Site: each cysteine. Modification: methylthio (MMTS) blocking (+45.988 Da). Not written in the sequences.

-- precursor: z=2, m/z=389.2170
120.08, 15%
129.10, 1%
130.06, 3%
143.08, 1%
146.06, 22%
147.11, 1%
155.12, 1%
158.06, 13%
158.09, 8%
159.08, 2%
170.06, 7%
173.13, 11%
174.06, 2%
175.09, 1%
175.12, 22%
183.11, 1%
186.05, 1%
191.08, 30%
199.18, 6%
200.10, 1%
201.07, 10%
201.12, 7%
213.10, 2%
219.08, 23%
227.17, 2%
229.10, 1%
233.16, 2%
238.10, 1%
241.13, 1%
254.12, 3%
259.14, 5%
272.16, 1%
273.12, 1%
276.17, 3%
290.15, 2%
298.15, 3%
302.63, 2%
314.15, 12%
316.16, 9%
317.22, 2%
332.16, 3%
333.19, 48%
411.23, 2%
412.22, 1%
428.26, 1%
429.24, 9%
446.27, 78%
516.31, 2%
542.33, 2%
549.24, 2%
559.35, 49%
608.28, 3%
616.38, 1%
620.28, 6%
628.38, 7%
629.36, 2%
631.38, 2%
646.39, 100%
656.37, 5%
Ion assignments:
y1 +R 175.12
y2 +T 276.17
y3 +G 333.19
y4 +L 446.27
y5 +I 559.35
y6 +S 646.39
b2 +MS 219.08
b3 +I 332.16
y1-NH3 158.09
y2-NH3 259.14
y3-NH3 316.16
y4-H2O 428.26
y4-NH3 429.24
y5-NH3 542.33
y6-H2O 628.38
y6-NH3 629.36
b2-H2O 201.07
b3-H2O 314.15
a2 191.08
internal GT 159.08
internal SI-CO 173.13
internal SI-H2O 183.11
internal IL-CO 199.18
internal SI 201.12
internal IL 227.17
internal LGT 272.16
Possible peptides: {"MSILGTR": "almost certain, 99%"}
Mods: none; Chemical formula: C32H60N10O10S; Theoretical neutral mass: 776.4215 Da; Observed mass: 776.419 Da; Order not fixed by the main ion series: none

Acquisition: Sample species: Marchantia polymorpha. Digestion of the proteins employed trypsin. Precursors were fragmented using HCD; instrument: Orbitrap Exploris 480.